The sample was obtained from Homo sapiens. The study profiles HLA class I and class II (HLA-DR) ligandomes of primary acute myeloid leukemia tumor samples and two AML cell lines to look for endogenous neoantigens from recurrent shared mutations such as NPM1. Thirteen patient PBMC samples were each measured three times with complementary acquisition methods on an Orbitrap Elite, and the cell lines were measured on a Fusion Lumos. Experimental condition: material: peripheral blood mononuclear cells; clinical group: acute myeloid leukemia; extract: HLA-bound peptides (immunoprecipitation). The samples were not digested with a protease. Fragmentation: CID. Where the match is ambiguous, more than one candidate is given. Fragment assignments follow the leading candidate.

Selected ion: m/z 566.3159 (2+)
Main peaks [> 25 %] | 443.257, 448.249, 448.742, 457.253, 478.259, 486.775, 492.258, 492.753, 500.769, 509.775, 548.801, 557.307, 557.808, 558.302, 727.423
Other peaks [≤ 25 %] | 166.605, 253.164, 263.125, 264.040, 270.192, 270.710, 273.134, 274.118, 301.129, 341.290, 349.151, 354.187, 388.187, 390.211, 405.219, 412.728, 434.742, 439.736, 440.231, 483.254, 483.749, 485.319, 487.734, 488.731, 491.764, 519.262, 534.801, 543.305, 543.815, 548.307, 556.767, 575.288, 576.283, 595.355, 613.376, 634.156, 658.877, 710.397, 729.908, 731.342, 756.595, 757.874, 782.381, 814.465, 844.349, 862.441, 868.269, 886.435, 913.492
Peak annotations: b2-NH3 at 253.164 | b2 at 270.192 | int NW-CO at 273.134 | int WS at 274.118 | int NW at 301.129 | b7-H2O 2+ at 448.249 | b7-NH3 2+ at 448.742 | b7 2+ at 457.253 | b4 at 485.319 | b8-H2O 2+ at 491.764 | b8-NH3 2+ at 492.258 | b8 2+ at 500.769 | y8 2+ at 509.775 | y4 at 519.262 | parent-H2O 2+ at 557.307 | parent-NH3 2+ at 557.808 | b5 at 613.376 | b6-NH3 at 710.397 | b6 at 727.423 | y7 at 862.441 | b7 at 913.492
Putative peptide: IRSKQNWSL
Estimated probability: 99%
Mods: none
Elemental formula: C50H82N16O14
Calculated monoisotopic mass: 1130.6196 Da
Share of listed intensity explained: 55%
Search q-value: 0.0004
Source protein: Replication factor C subunit 1 (RFC1, P35251)
Protein's organism: Homo sapiens
Precursor neutral mass: 1130.617 Da